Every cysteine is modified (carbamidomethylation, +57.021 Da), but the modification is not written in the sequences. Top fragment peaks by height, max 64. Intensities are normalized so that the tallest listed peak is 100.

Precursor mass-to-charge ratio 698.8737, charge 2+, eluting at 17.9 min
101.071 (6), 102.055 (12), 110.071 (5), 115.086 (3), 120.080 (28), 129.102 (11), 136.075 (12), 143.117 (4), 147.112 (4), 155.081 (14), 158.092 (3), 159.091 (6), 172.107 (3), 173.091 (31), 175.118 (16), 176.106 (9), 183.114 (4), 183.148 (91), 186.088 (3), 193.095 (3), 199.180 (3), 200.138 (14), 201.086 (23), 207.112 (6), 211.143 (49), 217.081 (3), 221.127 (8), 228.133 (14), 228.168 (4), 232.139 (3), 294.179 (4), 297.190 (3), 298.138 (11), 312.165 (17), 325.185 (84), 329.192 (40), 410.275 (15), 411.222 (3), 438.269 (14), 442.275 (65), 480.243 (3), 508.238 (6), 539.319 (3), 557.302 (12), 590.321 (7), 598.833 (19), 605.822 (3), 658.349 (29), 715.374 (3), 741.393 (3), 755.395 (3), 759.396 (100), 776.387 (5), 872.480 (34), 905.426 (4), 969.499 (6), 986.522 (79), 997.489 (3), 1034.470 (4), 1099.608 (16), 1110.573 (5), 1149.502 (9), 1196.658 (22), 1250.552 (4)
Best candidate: AEPLNITTDLPGR
ID confidence: very high, 99%
Also possible: none in contention
Elemental formula: C60H101N17O21; Calculated mass: 1395.7358 Da; Cleavages seen: 11 of 12; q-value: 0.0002; Neutral mass: 1395.733 Da; Residues whose order the peaks leave open: A1-E2
Peaks accounted for:
102.06: imm. E
155.08: int(PG)
158.09: y1-NH3
173.09: a2
175.12: y1
183.15: int(PL-CO)
200.14: int(LN-CO)
201.09: b2
211.14: int(PL)
217.08: int(TD)
228.13: int(LN)
232.14: y2
298.14: b3
312.17: y3-NH3
325.19: int(PLN)
329.19: y3
411.22: b4
438.27: int(PLNI)
442.28: y4
508.24: b5-NH3
539.32: int(PLNIT)
557.30: y5
590.32: y11-NH3 2+
598.83: y11 2+
658.35: y6
741.39: y7-H2O
759.40: y7
872.48: y8
969.50: y9-NH3
986.52: y9
1099.61: y10
1196.66: y11

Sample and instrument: Digestion enzyme: trypsin. MS instrument: Q Exactive HF | fragmentation: HCD.